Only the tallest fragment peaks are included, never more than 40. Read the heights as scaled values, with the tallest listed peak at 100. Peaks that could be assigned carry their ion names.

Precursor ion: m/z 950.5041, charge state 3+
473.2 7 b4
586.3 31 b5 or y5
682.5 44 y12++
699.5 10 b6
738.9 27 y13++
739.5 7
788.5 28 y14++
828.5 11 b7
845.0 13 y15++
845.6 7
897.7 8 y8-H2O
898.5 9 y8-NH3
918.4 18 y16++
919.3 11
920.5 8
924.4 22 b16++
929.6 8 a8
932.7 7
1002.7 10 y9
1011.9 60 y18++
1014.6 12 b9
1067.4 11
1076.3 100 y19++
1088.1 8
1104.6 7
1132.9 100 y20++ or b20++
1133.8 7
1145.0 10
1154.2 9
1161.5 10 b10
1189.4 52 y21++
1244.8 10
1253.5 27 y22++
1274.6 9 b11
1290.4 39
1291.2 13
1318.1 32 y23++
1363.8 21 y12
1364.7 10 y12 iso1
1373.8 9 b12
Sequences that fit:
1. (cam)-ASEQLLEEGFIVLPYTSDDVVLARK, 0.50
2. ASE(cam)QLLEEGFIVLPYTSDDVVLARK, 0.15
The peaks do not settle the modification site.
Precursor neutral mass: 2848.490 Da

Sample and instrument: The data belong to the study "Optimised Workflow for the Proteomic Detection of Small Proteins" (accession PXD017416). organism=Bacillus subtilis subsp. subtilis str. 168. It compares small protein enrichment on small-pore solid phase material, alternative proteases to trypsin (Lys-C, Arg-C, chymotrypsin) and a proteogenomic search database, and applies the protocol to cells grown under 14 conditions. Sample conditions: strain: 168 trp+; material: cells (intracellular proteins); extract: Lys-C digest; method: LTQ Orbitrap Elite, CID. Digestion: trypsin. Ions fragmented via CID. Fragments were measured at unit resolution, so match them within 0.5 m/z.